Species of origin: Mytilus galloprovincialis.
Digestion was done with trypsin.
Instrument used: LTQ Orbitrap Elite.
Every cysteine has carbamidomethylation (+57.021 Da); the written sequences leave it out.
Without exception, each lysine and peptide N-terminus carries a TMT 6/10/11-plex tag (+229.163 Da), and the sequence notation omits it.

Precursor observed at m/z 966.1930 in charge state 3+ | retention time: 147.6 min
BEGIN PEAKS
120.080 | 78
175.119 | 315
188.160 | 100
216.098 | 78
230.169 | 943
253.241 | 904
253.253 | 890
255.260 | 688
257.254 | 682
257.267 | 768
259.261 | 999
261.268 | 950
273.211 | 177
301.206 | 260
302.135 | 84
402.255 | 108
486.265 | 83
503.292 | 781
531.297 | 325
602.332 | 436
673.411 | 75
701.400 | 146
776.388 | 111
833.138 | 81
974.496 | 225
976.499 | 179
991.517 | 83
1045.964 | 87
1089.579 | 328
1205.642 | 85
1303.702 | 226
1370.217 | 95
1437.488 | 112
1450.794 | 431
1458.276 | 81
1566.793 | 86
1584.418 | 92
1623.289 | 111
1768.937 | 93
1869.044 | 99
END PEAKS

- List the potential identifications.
  ATEAVTGDKDFTLLSISADNTIR (prob. 0.99)

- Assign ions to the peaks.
  y1 +R at 175.119, y4 +NTI at 503.292, y7 +SAD at 776.388, y9 +SI at 976.499, y10 +L at 1089.579, y13 +FTL at 1450.794, b1 +A at 301.206, b2 +T at 402.255, b3 +E at 531.297, b4 +A at 602.332, b5 +V at 701.400, b8 +TGD at 974.496, y4-NH3 at 486.265, a1 at 273.211, a5 at 673.411, internal TEA at 302.135, Imm-F at 120.080, tag ion at 230.169

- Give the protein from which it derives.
  Prolactin regulatory element-binding protein (MGAL_10B048818, A0A8B6C154), residues 352 to 374.

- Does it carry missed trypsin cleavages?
  The number of missed sites is 1: after K9.

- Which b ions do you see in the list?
  b1, b2, b3, b4, b5 and b8.